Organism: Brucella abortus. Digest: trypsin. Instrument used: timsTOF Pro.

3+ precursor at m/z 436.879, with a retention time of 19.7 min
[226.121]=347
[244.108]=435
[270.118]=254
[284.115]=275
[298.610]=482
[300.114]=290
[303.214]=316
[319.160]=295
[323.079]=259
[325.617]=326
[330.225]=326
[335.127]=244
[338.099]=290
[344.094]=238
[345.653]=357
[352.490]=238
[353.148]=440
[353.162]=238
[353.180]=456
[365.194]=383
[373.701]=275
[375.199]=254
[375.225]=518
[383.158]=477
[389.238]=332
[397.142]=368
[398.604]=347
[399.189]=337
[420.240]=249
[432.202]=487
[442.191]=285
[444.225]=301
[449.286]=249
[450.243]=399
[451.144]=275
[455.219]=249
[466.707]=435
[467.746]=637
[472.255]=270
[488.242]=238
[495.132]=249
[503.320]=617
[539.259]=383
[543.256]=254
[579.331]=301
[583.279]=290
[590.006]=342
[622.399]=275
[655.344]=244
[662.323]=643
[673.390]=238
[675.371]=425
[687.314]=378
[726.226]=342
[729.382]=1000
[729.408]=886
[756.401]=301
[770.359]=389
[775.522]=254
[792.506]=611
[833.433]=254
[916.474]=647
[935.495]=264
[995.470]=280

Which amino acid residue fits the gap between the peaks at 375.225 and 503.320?
Observed difference: 128.095. Matching residue: lysine (K). Residue mass: 128.095.

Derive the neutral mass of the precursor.
1307.615 Da. Working: subtract the proton mass 1.00728 from the m/z, then multiply by 3.

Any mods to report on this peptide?
None.

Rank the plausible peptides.
MGWTSQDKLDK
ID confidence: near certain, 99%

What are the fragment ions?
y3 +LDK = 375.225; y4 +K = 503.320; y6 2+ +QD = 373.701; y7 +S = 833.433; y8 2+ +T = 467.746; y6-NH3 = 729.382; y6-NH3 2+ = 365.194; y8-H2O = 916.474

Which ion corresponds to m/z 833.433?
Ion: y7. m/z: 833.433. Corresponds to the last 7 residues (SQDKLDK), charge 1+.